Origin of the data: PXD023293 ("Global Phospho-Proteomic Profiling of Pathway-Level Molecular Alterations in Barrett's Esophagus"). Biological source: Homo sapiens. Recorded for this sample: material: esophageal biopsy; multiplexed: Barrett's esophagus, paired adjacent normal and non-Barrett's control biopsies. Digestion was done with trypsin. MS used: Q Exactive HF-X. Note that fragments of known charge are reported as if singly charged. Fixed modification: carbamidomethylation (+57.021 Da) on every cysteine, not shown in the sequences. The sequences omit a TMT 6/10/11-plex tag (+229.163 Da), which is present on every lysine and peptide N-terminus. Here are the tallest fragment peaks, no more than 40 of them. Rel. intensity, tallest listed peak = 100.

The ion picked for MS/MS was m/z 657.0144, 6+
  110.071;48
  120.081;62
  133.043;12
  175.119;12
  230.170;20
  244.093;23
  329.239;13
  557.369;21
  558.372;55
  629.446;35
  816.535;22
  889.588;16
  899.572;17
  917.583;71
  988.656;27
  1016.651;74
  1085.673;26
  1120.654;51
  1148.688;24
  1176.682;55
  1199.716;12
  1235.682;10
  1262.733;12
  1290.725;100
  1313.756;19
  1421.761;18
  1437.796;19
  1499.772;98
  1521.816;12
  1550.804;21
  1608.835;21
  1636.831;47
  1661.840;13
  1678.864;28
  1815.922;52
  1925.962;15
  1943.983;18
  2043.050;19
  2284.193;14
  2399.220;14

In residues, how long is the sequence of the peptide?
28 amino acid residues.

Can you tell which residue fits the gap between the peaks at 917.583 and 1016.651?
Observed difference: 99.068. Matching residue: valine (V). Residue mass: 99.068.

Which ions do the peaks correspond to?
- H immonium, 110.071
- F immonium, 120.081
- C(cam) immonium, 133.043
- y1, 175.119
- whole tag, 230.170
- internal-DGA, 244.093
- b3, 816.535
- a4, 889.588
- b4-H2O, 899.572
- b4, 917.583
- a5, 988.656
- b5, 1016.651
- y8, 1120.654
- a6, 1148.688
- b6, 1176.682
- y9, 1235.682
- a7, 1262.733
- b7, 1290.725
- y10, 1421.761
- b8, 1437.796
- b9-NH3, 1521.816
- y11, 1550.804
- b10-NH3, 1636.831
- y12-NH3, 1661.840
- y12, 1678.864
- y13, 1815.922
- y14-H2O, 1925.962
- y14, 1943.983
- y15, 2043.050
- y18, 2284.193
- y19, 2399.220

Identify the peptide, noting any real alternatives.
KTQTVCNFTDGALVQHQEWDGKESTITR
Est. probability: 0.99

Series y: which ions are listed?
y1, y8, y9, y10, y11, y12, y13, y14, y15, y18 and y19.